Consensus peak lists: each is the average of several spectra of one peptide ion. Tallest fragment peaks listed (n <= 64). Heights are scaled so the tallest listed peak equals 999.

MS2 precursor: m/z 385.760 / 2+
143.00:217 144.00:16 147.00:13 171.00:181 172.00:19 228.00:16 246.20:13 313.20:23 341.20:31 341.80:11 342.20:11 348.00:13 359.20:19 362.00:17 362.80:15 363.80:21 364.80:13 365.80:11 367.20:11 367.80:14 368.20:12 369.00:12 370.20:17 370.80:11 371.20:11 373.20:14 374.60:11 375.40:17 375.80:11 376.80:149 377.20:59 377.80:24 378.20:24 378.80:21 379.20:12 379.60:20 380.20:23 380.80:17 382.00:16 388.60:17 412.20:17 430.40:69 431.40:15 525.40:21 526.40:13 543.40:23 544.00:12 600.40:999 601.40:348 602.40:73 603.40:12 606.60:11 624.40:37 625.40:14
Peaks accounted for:
430.40 → y4
543.40 → y5 +L
600.40 → y6 +G
171.00 → b2 +GI
624.40 → b7
143.00 → a2
313.20 → a4
376.80 → parent-H2O++
431.40 → y4 isotope
601.40 → y6 isotope
625.40 → b7 isotope
Candidates:
#1 GIGLAIVK	0.99
Modified residues: none; Molecular formula: C36H67N9O9; Order taken from the database: G1-I2, A5-V7

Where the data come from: Source species: Danio rerio. Fragmentation | CID. Expect fragment mass errors of up to 0.5 m/z.